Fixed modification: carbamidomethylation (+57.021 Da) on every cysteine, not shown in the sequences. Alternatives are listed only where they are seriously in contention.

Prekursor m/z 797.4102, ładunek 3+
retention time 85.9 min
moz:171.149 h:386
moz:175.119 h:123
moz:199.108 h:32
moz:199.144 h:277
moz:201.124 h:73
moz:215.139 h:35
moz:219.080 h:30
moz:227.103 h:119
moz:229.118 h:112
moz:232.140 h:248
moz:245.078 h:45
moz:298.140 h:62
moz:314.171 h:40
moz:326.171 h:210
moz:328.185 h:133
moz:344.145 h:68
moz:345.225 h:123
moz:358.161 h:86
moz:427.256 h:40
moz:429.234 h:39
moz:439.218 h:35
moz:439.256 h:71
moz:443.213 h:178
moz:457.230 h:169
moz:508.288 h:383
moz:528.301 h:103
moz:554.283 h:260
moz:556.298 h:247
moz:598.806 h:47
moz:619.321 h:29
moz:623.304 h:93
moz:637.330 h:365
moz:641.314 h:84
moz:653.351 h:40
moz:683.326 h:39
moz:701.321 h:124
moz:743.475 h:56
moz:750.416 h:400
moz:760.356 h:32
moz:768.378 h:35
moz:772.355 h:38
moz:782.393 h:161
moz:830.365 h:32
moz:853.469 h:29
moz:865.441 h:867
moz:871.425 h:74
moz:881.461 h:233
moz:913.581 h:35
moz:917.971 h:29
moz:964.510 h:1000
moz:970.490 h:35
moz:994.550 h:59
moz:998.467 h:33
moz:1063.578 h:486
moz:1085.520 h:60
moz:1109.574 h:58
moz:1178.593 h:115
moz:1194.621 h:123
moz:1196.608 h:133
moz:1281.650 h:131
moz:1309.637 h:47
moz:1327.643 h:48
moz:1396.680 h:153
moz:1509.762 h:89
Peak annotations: {"a2": 171.149, "y1": 175.119, "int(PE-CO)": 199.108, "b2": 199.144, "int(VE-CO)": 201.124, "int(SM)": 219.080, "int(PE)": 227.103, "int(VE)": 229.118, "y2": 232.140, "int(ED)": 245.078, "int(VVD)": 314.171, "int(DLP)": 326.171, "b3": 328.185, "int(VED)": 344.145, "y3": 345.225, "int(EDL)": 358.161, "int(VVDL)": 427.256, "int(LPEV)": 439.256, "b4": 443.213, "int(VEDL)": 457.230, "y4": 508.288, "a5": 528.301, "int(PEVLD)": 554.283, "b5": 556.298, "y5-H2O": 619.321, "y5": 637.330, "int(PEVLDS)": 641.314, "b6": 653.351, "y6": 750.416, "b7": 782.393, "a8": 853.469, "y7": 865.441, "b8": 881.461, "y16^2": 917.971, "y8": 964.510, "b9": 994.550, "y9": 1063.578, "b10": 1109.574, "b11-H2O": 1178.593, "y10": 1194.621, "b11": 1196.608, "y11": 1281.650, "b12-H2O": 1309.637, "b12": 1327.643, "y12": 1396.680, "y13": 1509.762}
Candidate: VVEDLPEVLDSMVVDLEYLGR [0.99]
Monoisotopic mass: 2389.2087 Da | Precursor mass error: +0.0 ppm | Intensity explained: 90% | Cleavages seen: 19 of 20 | From protein: Acetoacetate--CoA ligase (H16_A2860, Q0K7T4) | Protein positions: 551-571 | Stretches of unproven order: none

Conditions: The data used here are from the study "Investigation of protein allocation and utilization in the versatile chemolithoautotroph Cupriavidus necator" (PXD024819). Origin (species): Cupriavidus necator H16. Conditions of this sample: strain: H16 (DSM 428); genome: GCA_000009285.2; material: whole cells; setting: chemostat steady state; medium: minimal medium, ammonium limitation (fructose carbon source); dilution rate: 0.20 per hour. Proteins were proteolysed with trypsin. Fragmentation by HCD; spectra measured on Q Exactive HF.